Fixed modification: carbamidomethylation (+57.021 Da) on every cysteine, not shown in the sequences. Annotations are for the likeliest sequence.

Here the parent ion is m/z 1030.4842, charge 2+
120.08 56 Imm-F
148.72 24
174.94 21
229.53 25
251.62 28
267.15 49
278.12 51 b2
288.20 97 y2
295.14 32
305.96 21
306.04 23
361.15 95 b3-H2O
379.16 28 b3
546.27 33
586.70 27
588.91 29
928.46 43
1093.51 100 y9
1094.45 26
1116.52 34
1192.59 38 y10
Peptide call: NYTVQFDVGVEFEEDLR - 0.90
Monoisotopic mass: 2058.9535 Da | Precursor mass error: +0.2 ppm | Bonds covered: 5 of 16 | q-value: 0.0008 | Protein: Retinol-binding protein 5 (RBP5, P82980) | Protein's organism: Homo sapiens | Neutral mass: 2058.954 Da | Order not fixed by the main ion series: N1-Y2, V4-D7, G9-D15, L16-R17

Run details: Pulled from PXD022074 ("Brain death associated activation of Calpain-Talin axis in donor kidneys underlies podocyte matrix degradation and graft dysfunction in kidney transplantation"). Sample organism: Homo sapiens. Sample details: run type: fraction series; material: kidney cortex biopsy, pooled; fraction: gel slice 22. Digest: trypsin. Instrument for these spectra: Q Exactive HF.